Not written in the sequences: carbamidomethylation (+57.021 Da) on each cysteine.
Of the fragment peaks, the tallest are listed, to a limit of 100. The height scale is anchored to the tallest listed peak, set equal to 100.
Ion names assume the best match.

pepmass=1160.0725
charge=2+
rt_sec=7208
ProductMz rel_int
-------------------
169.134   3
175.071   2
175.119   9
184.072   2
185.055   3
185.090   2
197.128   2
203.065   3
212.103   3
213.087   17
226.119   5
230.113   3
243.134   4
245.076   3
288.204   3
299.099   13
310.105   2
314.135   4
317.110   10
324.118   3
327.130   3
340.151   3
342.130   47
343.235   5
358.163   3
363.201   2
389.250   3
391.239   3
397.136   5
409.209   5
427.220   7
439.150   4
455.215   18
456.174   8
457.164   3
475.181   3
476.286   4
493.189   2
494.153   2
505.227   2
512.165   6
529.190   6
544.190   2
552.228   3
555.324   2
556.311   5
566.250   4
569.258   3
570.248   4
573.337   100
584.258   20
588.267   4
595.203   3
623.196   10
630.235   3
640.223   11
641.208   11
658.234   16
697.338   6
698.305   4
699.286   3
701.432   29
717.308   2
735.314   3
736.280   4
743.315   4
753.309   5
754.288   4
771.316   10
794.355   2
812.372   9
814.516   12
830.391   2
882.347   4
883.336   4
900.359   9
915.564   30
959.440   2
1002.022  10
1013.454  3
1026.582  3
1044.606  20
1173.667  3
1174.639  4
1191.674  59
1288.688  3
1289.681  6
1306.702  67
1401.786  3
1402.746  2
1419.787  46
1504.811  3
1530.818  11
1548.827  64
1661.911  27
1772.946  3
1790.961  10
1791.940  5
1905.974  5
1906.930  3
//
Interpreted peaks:
- y1+ +R, 175.119
- y2+ +L, 288.204
- y3+ +T, 389.250
- y4+ +S, 476.286
- y5+ +P, 573.337
- y6+ +K, 701.432
- y7+ +L, 814.516
- y8+ +T, 915.564
- y9+ +E, 1044.606
- y10+ +F, 1191.674
- y11+ +D, 1306.702
- y12+ +I, 1419.787
- y13+ +E, 1548.827
- y14+ +I, 1661.911
- y15+ +E, 1790.961
- y16+ +D, 1905.974
- y17++ +P, 1002.022
- b2+ +N[Deamidated]S, 203.065
- b3+ +N, 317.110
- b5+ +PD, 529.190
- b6+ +E, 658.234
- b7+ +I, 771.316
- b8+ +E, 900.359
- y5-H2O+, 555.324
- y5-NH3+, 556.311
- y10-H2O+, 1173.667
- y10-NH3+, 1174.639
- y11-H2O+, 1288.688
- y11-NH3+, 1289.681
- y12-H2O+, 1401.786
- y13-H2O+, 1530.818
- y15-H2O+, 1772.946
- b2-H2O+, 185.055
- b3-H2O+, 299.099
- b4-NH3+, 397.136
- b5-NH3+, 512.165
- b6-H2O+, 640.223
- b6-NH3+, 641.208
- b7-H2O+, 753.309
- b7-NH3+, 754.288
- b8-H2O+, 882.347
- b8-NH3+, 883.336
- a2+, 175.071
- a6+, 630.235
- int NP, 212.103
- int PD, 213.087
- int EI, 243.134
- int DE, 245.076
- int PDE-H2O, 324.118
- int NPD, 327.130
- int DEI-H2O, 340.151
- int PDE, 342.130
- int TLK, 343.235
- int DEI, 358.163
- int PDEI, 455.215
- int NPDE, 456.174
- int EIDF, 505.227
- int PDEIE, 584.258
- int PDEIEI, 697.338
Ranked matches:
  N[Deamidated]SNPDEIEIDFETLKPSTLR (70%)
  NSN[Deamidated]PDEIEIDFETLKPSTLR (25%)
From protein: Bromodomain-containing protein 4 (BRD4, O60885); Neutral mass: 2318.130 Da

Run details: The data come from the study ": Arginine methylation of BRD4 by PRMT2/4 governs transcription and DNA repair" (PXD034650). The sample derives from Homo sapiens. Proteins were subjected to digestion with trypsin. Data were collected with HCD fragmentation on Orbitrap Fusion Lumos.